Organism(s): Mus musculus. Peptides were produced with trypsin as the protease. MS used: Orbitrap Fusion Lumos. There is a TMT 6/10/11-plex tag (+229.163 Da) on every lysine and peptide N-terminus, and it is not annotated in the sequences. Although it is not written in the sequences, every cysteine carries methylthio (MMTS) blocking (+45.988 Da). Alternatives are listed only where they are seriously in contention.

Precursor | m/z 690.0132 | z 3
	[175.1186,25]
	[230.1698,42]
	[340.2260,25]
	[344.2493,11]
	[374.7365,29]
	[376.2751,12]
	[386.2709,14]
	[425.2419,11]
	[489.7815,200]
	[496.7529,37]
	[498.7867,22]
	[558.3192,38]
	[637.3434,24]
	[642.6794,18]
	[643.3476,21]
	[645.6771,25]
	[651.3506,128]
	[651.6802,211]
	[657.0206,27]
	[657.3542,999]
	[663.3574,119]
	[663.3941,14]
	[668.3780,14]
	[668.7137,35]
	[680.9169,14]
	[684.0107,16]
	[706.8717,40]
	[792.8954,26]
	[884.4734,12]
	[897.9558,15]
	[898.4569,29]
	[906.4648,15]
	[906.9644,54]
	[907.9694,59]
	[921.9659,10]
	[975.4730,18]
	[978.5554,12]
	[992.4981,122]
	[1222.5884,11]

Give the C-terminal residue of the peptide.
Arginine, symbol R.

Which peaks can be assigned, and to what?
y1	175.1186
intact tag	230.1698
y3++	340.2260
y4-H3PO4++	374.7365
b1	386.2709
y6-H3PO4++	489.7815
b7++	496.7529
b3	558.3192
parent-H3PO4+++	657.3542
parent-H2O+++	684.0107
y10-H3PO4++	706.8717
y12-H3PO4++	792.8954
y6-H3PO4	978.5554
b7	992.4981
b9	1222.5884

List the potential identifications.
1. RGDGYVDTES[Phospho]KFR	0.95

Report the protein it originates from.
Selenoprotein W (Selenow, P63300), residues 62 to 74.

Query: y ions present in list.
y1 and y3.

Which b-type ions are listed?
b1, b3, b7 and b9.